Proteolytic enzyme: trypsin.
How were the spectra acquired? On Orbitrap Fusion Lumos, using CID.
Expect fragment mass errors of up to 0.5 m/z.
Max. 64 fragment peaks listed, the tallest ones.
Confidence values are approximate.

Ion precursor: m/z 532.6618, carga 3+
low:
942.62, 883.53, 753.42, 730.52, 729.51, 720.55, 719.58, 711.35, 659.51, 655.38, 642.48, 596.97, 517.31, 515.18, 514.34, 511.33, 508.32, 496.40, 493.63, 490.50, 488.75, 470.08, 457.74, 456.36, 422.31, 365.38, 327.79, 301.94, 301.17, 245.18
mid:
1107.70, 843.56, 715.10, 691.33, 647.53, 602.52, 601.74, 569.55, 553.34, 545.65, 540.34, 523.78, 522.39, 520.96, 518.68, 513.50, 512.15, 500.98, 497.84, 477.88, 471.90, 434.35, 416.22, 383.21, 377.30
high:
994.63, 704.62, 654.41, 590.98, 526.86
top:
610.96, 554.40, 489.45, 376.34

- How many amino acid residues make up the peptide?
  A total of 13 residues.

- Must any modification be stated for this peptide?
  Yes, it is modified: a TMT 6/10/11-plex tag on K13.

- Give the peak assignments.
  365.38 = b7²⁺, 376.34 = y1, 377.30 = y1 13C, 416.22 = b4, 477.88 = y7²⁺, 489.45 = y2, 490.50 = y2 13C, 497.84 = b10²⁺, 511.33 = b5-H2O, 526.86 = precursor-H2O³⁺, 554.40 = b11²⁺, 590.98 = y9²⁺, 602.52 = y3, 610.96 = b12²⁺, 642.48 = b6, 647.53 = y10²⁺, 659.51 = y4, 704.62 = y11²⁺, 729.51 = b7, 994.63 = b10, 1107.70 = b11

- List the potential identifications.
  TSNLLLSHAGILK[TMT6plex] - confident, 99%

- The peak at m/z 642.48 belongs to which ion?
  The peak at m/z 642.48 belongs to b6, i.e. the first 6 residues (TSNLLL), charge 1+.

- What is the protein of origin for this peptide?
  Cyclin-dependent kinase 11A (CDK11A, Q9UQ88), residues 553 to 565 (other genes whose proteins hold it: 1).